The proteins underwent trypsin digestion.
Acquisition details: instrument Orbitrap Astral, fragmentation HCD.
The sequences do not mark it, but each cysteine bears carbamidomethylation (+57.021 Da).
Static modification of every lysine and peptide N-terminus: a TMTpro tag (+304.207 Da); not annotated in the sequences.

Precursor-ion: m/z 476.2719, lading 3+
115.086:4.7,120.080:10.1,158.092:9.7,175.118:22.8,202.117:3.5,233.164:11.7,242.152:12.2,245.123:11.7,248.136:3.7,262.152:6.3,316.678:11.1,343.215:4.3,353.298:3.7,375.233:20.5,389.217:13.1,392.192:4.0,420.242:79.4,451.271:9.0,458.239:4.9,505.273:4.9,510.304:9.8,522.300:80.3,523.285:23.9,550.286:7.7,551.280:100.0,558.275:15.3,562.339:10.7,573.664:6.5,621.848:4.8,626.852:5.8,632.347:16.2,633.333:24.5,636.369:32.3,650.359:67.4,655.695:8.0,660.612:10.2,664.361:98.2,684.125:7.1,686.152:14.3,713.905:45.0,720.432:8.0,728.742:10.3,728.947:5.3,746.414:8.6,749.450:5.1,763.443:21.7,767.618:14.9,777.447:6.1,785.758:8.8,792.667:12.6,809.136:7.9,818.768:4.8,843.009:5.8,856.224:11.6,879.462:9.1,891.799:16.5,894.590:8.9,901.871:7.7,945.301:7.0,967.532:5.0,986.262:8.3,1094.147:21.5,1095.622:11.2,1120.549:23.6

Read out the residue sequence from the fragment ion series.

The precursor appears at m/z 476.2719 with charge 3+; its neutral mass is 1425.794 Da.

y series | from C-terminus | start H2O + H+ (19.018):
y1 175.118: +156.100 = R
y2 262.152: +87.034 = S
y3 375.233: +113.081 = L/I
y4 522.300: +147.067 = F
y5 650.359: +128.059 = Q
y6 763.443: +113.084 = L/I
The gap from the last y ion to the whole peptide (MH+) is 663.36, which corresponds to an unread stretch

The b series is read from the N-terminus and starts from a proton (1.007):
b1 420.242: +419.235 = D with the terminal +304.21
b2 551.280: +131.038 = M
b3 664.361: +113.081 = L/I
b4 777.447: +113.086 = L/I

Peptide match DMILQFISR; calc. mass 1425.797 Da. These steps cannot tell L from I.

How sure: 0.99
Ions assigned:
mz,ion
551.280,b2
664.361,b3
522.300,y4
420.242,b1
650.359,y5
713.905,p 2+
636.369,a3
633.333,y5-NH3
523.285,a2
175.118,y1
763.443,y6
375.233,y3
632.347,y5-H2O
389.217,internal-LQF
245.123,y2-NH3
316.678,y5-H2O 2+
120.080,F immonium
158.092,y1-NH3
746.414,y6-NH3
262.152,y2
777.447,b4
749.450,a4
505.273,y4-NH3